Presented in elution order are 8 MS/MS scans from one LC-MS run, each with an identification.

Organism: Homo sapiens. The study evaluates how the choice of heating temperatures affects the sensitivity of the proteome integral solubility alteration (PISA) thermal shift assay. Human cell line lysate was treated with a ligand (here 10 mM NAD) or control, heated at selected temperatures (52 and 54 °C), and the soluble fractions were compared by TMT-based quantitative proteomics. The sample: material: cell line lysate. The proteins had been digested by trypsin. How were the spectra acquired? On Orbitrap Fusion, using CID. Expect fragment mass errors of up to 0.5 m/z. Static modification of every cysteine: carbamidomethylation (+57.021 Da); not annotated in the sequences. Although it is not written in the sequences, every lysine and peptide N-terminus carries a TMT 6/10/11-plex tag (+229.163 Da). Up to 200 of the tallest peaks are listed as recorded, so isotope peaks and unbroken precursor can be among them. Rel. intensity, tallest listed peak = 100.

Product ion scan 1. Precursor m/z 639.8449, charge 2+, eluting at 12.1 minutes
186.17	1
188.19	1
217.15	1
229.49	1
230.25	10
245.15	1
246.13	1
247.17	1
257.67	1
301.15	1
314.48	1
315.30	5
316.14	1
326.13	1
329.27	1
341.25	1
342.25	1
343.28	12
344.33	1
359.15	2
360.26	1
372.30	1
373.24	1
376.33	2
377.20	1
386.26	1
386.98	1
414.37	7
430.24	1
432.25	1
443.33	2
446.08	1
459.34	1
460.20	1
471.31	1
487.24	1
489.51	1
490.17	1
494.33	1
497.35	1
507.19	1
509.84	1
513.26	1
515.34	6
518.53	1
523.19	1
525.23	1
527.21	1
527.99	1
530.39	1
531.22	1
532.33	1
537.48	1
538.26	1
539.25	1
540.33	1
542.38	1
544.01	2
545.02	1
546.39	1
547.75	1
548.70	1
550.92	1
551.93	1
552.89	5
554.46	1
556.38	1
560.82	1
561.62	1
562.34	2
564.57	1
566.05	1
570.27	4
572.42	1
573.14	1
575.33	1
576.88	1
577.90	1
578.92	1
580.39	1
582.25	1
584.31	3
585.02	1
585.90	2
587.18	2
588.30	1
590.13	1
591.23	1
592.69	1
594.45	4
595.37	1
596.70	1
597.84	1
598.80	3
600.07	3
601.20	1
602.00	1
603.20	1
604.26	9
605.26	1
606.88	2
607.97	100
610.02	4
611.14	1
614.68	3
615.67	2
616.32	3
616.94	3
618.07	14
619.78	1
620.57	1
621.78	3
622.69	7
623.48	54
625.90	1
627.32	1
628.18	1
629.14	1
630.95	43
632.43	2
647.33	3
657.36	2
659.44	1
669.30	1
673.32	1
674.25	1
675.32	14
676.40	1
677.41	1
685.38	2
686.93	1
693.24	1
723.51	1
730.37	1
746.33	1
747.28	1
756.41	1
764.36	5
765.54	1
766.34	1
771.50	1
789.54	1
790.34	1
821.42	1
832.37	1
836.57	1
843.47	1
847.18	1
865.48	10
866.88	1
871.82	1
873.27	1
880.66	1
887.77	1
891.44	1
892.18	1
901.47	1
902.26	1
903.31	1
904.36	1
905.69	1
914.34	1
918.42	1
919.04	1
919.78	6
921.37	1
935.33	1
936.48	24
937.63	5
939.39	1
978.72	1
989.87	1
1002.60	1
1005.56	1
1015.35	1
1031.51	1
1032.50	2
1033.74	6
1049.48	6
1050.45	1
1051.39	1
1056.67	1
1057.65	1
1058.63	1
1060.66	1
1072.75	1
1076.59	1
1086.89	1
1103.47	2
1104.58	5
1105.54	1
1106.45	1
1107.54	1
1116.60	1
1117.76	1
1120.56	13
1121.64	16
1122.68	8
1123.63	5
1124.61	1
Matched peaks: 604.26 is y5; 764.36 is y6 +C; 865.48 is y7 +T; 936.48 is y8 +A; 343.28 is b1 +L; 414.37 is b2 +A; 515.34 is b3 +T; 675.32 is b4 +C; 1033.74 is b7 +PFN; 1104.58 is b8 +A; 587.18 is y5-NH3; 657.36 is b4-H2O; 315.30 is a1; 647.33 is a4; 630.95 is precursor-H2O^2; 588.30 is y5-NH3 iso1; 605.26 is y5 iso1; 676.40 is b4 iso1; 765.54 is y6 iso1; 937.63 is y8 iso1; 1105.54 is b8 iso1
Suggested sequence: LATCPFNAR
How sure: 99%
Modifications: only the fixed ones
Calculated mass: 1277.6753 Da

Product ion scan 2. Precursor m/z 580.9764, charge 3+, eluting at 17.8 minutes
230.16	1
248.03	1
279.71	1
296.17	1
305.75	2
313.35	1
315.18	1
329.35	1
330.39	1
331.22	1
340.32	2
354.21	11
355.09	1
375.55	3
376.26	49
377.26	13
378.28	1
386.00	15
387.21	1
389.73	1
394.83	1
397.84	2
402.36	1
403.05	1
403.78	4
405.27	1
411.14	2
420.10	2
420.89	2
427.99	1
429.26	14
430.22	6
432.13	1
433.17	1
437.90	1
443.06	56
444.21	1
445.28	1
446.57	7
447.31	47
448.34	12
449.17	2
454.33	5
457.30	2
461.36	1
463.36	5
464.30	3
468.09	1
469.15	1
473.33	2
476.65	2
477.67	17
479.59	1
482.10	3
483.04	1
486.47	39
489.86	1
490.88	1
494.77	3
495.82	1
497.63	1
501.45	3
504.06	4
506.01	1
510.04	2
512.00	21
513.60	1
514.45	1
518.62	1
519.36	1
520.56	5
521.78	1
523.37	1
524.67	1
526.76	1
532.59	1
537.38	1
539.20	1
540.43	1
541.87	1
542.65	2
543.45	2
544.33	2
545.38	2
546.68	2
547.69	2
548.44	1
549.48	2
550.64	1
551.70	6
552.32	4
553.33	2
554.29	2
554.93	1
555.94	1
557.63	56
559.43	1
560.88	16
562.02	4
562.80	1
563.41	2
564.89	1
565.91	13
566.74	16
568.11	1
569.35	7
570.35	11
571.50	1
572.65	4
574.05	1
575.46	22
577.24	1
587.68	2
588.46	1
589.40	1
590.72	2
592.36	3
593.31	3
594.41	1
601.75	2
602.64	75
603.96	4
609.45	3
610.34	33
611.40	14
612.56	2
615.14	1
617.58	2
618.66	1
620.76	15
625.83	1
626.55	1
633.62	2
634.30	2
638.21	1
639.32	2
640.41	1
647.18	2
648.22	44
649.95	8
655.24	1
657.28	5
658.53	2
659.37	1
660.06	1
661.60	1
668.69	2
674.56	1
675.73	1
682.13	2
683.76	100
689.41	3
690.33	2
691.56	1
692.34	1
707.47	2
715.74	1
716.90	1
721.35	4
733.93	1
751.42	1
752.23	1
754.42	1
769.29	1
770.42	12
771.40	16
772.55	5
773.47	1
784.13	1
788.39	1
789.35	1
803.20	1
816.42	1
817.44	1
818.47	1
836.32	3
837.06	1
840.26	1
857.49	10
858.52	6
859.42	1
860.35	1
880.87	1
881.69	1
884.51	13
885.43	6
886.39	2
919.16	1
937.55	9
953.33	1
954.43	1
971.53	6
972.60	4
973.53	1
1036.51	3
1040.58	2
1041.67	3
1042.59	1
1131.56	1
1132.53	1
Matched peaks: 376.26 is y1 +K; 447.31 is y2 +A; 610.34 is y3 +Y; 770.42 is y4 +C; 857.49 is y5 +S; 657.28 is b4; 771.40 is b5 +N; 884.51 is b6 +I; 443.06 is b6^2; 971.53 is b7 +S; 486.47 is b7^2; 566.74 is b8^2 +C; 648.22 is b9^2 +Y; 683.76 is b10^2 +A; 593.31 is y3-NH3; 386.00 is y4^2 or b5^2; 429.26 is y5^2 or y2-H2O; 377.26 is y1 iso1; 448.34 is y2 iso1; 594.41 is y3-NH3 iso1; 611.40 is y3 iso1; 772.55 is b5 iso1; 858.52 is y5 iso1; 885.43 is b6 iso1; 972.60 is b7 iso1
Suggested sequence: CAPVNISCYAK
How sure: 99%
Modifications: only the fixed ones
Calculated mass: 1739.9104 Da

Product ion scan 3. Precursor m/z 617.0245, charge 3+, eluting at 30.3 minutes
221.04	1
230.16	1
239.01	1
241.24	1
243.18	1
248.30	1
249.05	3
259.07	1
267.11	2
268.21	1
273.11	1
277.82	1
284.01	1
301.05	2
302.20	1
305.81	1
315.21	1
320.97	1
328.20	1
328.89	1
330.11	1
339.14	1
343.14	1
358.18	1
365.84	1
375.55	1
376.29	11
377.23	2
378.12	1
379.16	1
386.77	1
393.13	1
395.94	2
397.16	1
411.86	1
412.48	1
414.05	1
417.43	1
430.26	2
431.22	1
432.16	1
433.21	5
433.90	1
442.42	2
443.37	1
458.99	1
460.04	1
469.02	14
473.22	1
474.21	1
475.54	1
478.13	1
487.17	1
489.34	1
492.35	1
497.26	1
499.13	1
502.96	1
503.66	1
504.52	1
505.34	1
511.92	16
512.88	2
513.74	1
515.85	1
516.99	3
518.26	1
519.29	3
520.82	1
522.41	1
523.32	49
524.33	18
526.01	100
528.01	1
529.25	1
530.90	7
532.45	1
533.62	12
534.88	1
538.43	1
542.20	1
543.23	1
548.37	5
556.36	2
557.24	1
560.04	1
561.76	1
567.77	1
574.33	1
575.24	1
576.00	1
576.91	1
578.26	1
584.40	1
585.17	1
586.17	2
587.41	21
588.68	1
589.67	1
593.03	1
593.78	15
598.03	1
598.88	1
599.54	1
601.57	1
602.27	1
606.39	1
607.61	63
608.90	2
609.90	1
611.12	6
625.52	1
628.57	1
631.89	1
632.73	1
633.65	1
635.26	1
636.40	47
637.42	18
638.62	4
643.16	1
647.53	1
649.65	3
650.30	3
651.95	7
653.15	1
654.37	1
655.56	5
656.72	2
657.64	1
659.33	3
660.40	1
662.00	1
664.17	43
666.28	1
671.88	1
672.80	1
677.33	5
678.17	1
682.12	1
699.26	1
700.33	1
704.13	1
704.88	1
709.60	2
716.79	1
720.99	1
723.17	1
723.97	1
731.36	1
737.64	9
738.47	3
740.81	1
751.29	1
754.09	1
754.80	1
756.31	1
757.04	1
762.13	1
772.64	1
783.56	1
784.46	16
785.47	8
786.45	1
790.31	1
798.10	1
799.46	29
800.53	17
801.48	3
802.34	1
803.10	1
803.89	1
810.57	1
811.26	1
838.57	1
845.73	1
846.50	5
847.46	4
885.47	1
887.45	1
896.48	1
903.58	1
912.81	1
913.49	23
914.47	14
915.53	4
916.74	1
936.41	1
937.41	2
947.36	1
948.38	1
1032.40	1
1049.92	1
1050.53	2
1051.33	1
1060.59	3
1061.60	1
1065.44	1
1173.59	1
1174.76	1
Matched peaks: 376.29 is y1 +K; 523.32 is y2 +F; 636.40 is y3 +I; 799.46 is y4 +Y; 469.02 is y5^2 +H; 533.62 is y6^2 +E; 442.42 is b2 +IV; 784.46 is b5 +NVE; 913.49 is b6 +E; 526.01 is b7^2 +H; 607.61 is b8^2 +Y; 664.17 is b9^2 +I; 737.64 is b10^2 +F; 611.12 is precursor-H2O^3; 377.23 is y1 iso1; 443.37 is b2 iso1; 524.33 is y2 iso1; 785.47 is b5 iso1; 800.53 is y4 iso1; 914.47 is b6 iso1
Suggested sequence: IVNVEEHYIFK
How sure: 99%
Modifications: only the fixed ones
Calculated mass: 1848.0551 Da

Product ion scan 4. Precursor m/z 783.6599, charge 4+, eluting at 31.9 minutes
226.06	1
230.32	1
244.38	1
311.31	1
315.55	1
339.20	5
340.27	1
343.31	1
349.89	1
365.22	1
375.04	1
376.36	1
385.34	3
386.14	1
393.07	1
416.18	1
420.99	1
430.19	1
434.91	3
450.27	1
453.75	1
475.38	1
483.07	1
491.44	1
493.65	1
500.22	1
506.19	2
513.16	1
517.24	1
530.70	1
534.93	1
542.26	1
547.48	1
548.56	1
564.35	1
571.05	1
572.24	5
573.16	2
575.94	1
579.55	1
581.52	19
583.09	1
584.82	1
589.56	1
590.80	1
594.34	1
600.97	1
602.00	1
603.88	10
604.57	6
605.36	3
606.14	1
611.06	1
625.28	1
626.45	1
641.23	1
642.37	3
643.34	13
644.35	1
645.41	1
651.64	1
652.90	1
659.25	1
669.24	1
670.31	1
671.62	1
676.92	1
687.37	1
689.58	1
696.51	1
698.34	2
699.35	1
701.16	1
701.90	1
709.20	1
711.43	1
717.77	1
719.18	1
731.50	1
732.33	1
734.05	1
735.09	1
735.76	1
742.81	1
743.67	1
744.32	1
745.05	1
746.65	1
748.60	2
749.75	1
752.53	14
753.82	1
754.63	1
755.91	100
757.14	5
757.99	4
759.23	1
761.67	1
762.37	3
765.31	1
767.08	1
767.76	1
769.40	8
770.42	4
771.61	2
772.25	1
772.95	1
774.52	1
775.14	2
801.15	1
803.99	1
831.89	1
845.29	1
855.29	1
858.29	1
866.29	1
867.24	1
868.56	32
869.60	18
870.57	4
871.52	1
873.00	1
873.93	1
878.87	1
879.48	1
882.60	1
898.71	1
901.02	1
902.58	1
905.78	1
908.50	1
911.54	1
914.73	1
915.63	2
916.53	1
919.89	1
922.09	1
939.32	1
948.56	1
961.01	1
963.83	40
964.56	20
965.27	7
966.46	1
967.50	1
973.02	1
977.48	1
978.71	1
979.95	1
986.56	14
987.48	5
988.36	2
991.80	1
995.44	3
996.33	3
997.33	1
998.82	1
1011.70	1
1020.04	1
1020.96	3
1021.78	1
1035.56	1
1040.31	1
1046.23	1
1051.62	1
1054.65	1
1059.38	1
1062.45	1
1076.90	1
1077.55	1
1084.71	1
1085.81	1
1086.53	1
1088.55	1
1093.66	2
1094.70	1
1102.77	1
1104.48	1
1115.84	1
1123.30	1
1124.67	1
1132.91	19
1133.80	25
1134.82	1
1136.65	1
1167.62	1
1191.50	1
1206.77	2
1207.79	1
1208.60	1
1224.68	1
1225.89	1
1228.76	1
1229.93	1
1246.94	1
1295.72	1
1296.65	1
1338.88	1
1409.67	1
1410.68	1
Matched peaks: 963.83 is y18^2; 1132.91 is y21^2 +PQL; 698.34 is b4; 769.40 is b5 +A; 385.34 is b5^2; 868.56 is b6 +V; 434.91 is b6^2; 1206.77 is b9 +PQL; 603.88 is b9^2; 752.53 is b5-NH3; 699.35 is b4 iso1; 770.42 is b5 iso1; 869.60 is b6 iso1; 1207.79 is b9 iso1
Suggested sequence: WPQGAVPQLPPSAPATSEMTTTPERPR
How sure: 90%
Modifications: only the fixed ones
Calculated mass: 3130.6073 Da

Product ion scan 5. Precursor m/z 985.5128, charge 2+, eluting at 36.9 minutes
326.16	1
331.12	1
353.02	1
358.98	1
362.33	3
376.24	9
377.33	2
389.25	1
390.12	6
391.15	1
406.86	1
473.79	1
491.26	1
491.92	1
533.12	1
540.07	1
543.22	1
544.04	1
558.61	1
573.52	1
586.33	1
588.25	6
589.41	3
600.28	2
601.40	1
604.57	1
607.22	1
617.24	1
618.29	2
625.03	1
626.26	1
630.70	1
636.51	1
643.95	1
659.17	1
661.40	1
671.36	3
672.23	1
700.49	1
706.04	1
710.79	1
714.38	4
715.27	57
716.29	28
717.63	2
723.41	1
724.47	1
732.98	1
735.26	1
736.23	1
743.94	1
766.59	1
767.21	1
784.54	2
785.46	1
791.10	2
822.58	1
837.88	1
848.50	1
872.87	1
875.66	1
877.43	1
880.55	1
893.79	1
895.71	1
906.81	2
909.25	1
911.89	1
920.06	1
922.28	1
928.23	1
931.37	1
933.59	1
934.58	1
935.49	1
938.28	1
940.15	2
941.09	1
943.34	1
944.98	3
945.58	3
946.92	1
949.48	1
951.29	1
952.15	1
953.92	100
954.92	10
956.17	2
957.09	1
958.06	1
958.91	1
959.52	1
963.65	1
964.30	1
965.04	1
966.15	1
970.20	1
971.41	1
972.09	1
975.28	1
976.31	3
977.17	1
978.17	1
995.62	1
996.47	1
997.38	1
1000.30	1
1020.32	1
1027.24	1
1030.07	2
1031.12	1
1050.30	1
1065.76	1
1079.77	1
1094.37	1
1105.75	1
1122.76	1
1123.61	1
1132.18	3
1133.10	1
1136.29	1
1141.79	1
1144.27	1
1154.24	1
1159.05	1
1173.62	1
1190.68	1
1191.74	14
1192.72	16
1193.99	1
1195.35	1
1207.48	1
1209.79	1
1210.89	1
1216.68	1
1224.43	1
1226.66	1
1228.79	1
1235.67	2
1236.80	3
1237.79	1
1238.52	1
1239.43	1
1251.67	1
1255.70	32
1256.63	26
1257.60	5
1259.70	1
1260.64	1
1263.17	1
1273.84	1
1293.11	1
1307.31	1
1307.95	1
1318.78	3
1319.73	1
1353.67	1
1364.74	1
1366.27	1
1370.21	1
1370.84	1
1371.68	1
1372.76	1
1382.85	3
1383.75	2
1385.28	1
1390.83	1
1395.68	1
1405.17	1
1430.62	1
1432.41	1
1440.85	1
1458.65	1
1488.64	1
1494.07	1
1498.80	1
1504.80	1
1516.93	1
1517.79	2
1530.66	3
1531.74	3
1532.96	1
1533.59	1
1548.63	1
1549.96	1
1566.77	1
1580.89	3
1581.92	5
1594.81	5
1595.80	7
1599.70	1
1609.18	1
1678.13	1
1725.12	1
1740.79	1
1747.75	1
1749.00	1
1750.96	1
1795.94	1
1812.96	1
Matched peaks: 376.24 is y1 +K; 588.25 is y3 +PD; 1255.70 is y8; 1580.89 is y11 +PLD; 390.12 is b1 +C; 715.27 is b4 +PLD; 1382.85 is b9; 1594.81 is b11 +PD; 362.33 is a1; 784.54 is a5; 377.33 is y1 iso1; 391.15 is b1 iso1; 589.41 is y3 iso1; 716.29 is b4 iso1; 1256.63 is y8 iso1; 1383.75 is b9 iso1
Suggested sequence: CPLDPYFIM[+15.9949]PDK
How sure: 99%
Modifications: oxidation on M9
Calculated mass: 1969.0095 Da

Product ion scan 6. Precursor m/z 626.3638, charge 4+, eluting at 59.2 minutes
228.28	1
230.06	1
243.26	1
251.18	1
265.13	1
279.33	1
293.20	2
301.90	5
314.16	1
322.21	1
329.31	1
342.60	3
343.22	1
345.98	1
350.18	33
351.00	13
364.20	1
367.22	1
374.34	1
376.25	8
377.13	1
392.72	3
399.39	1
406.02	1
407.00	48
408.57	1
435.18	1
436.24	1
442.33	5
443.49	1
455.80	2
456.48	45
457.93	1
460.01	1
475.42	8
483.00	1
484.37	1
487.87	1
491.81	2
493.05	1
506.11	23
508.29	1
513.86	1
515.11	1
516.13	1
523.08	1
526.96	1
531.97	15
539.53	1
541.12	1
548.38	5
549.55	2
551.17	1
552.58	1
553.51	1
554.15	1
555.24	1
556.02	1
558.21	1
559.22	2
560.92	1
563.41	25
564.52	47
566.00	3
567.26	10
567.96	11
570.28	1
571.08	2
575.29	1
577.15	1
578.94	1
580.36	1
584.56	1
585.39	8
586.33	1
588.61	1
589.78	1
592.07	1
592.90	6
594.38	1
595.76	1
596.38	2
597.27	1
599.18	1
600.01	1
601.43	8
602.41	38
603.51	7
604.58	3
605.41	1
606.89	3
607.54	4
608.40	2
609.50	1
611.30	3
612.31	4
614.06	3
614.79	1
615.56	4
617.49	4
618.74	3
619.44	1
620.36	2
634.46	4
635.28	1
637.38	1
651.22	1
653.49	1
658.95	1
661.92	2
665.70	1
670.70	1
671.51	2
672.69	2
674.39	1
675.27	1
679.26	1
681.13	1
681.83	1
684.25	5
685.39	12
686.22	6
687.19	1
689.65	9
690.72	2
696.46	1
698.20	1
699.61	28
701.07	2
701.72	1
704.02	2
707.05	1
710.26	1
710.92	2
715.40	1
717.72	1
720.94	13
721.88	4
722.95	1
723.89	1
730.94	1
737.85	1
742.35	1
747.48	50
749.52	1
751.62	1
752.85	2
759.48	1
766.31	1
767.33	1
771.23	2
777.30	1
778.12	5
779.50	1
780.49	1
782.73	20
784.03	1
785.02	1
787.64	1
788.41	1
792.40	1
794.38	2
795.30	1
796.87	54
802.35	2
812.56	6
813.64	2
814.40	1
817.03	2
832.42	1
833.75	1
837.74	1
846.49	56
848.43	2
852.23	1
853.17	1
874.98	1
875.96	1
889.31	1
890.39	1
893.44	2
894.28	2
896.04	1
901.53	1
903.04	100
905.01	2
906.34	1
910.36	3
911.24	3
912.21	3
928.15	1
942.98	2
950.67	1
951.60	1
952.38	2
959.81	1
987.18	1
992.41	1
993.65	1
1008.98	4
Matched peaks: 376.25 is y1 +K; 602.41 is y3 +PE; 699.61 is y4 +P; 350.18 is y4^2; 531.97 is y7^2 +LHL; 689.65 is y10^2 +MLA; 796.87 is y12^2 +VD; 456.48 is b6^2; 506.11 is b7^2 +V; 563.41 is b8^2 +D; 685.39 is b10^2 +ML; 720.94 is b11^2 +A; 407.00 is b5^2 or y5^2; 564.52 is y13^3 or b13^3; 567.26 is b3-H2O or y8^2; 377.13 is y1 iso1; 603.51 is y3 iso1
Suggested sequence: HFAVQVVDMLALHLPPEK
How sure: 99%
Modifications: only the fixed ones
Calculated mass: 2501.4234 Da

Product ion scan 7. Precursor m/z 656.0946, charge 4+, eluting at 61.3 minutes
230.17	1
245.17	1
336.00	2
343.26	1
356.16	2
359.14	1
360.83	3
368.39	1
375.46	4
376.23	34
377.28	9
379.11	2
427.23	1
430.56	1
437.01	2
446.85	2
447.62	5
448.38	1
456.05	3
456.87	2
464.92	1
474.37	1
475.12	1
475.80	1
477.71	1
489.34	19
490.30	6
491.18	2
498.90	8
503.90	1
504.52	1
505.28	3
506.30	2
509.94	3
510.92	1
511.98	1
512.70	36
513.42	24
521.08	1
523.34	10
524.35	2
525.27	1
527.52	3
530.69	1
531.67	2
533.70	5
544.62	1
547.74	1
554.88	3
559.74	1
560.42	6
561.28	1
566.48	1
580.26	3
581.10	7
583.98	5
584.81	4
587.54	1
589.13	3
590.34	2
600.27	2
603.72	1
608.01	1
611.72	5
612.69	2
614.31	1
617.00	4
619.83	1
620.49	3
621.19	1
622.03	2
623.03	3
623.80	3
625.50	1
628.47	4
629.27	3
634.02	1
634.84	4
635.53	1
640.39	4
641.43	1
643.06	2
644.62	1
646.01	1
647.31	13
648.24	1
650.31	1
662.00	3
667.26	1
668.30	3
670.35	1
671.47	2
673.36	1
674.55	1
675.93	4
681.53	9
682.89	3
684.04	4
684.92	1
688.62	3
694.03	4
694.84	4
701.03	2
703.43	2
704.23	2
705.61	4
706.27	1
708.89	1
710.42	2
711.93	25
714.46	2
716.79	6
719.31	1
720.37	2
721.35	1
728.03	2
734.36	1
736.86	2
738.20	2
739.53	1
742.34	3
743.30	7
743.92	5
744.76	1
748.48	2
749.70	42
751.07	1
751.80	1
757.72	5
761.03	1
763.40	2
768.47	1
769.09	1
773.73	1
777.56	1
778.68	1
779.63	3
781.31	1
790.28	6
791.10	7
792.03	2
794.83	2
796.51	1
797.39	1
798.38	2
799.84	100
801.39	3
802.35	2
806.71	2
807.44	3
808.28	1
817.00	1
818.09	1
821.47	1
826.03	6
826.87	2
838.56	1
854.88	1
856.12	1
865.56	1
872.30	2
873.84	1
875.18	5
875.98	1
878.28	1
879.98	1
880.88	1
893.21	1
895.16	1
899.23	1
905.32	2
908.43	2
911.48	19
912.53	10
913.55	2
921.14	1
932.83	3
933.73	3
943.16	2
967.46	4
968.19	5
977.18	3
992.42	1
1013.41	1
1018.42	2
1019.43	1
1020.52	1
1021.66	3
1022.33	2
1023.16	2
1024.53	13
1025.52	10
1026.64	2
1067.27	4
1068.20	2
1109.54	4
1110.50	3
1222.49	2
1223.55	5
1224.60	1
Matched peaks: 376.23 is y1 +K; 489.34 is y2 +L; 560.42 is y3 +A; 807.44 is y5 +SC; 799.84 is y12^2; 911.48 is b6; 1024.53 is b7 +I; 512.70 is b7^2; 377.28 is y1 iso1; 490.30 is y2 iso1; 561.28 is y3 iso1; 808.28 is y5 iso1; 912.53 is b6 iso1; 1025.52 is b7 iso1
Suggested sequence: IYFGSNIPNMFVDSSCALK
How sure: 99%
Modifications: only the fixed ones
Calculated mass: 2620.3435 Da

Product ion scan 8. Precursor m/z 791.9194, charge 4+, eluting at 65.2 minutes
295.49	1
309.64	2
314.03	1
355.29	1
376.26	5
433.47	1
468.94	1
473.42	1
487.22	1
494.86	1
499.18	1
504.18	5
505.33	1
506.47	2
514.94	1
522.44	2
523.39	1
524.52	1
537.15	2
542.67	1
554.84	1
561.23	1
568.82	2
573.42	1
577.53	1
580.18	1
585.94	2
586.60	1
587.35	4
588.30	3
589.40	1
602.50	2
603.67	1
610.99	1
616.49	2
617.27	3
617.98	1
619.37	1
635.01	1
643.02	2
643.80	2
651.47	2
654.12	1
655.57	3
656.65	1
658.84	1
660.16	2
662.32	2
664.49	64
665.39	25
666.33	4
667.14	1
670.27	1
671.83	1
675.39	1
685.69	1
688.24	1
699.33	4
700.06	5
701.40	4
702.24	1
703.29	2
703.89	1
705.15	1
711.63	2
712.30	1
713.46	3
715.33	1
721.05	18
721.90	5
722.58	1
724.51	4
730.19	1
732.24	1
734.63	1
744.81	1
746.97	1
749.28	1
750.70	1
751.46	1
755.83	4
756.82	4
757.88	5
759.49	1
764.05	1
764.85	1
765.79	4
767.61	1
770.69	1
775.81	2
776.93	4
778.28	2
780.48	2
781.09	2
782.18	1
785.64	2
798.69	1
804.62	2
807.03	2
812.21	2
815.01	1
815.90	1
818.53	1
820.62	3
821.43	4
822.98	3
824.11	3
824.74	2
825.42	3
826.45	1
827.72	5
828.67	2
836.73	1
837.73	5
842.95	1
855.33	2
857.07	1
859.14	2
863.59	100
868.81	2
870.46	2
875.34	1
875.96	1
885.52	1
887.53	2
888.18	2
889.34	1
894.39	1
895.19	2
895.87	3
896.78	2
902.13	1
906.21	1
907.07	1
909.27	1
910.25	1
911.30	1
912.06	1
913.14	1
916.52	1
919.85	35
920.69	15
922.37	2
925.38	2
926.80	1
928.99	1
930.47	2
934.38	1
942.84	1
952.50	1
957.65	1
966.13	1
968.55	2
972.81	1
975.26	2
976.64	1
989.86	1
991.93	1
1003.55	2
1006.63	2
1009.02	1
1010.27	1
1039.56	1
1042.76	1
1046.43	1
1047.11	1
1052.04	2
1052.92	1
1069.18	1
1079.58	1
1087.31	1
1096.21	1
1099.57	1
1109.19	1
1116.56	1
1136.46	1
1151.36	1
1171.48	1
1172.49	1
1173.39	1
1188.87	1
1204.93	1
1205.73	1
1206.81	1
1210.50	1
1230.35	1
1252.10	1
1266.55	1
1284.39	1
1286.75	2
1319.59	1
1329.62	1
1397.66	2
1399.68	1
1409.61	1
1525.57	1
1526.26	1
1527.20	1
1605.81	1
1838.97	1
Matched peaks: 376.26 is y1 +K; 504.18 is y2 +Q; 617.27 is y3 +L; 664.49 is y9^2; 721.05 is y10^2 +L; 820.62 is y12^2 +QA; 827.72 is b11^2; 919.85 is b13^2 +AL; 505.33 is y2 iso1
Suggested sequence: ENEFYMQLLQQALPPEQQMLQK
How sure: 90%
Modifications: only the fixed ones
Calculated mass: 3163.6452 Da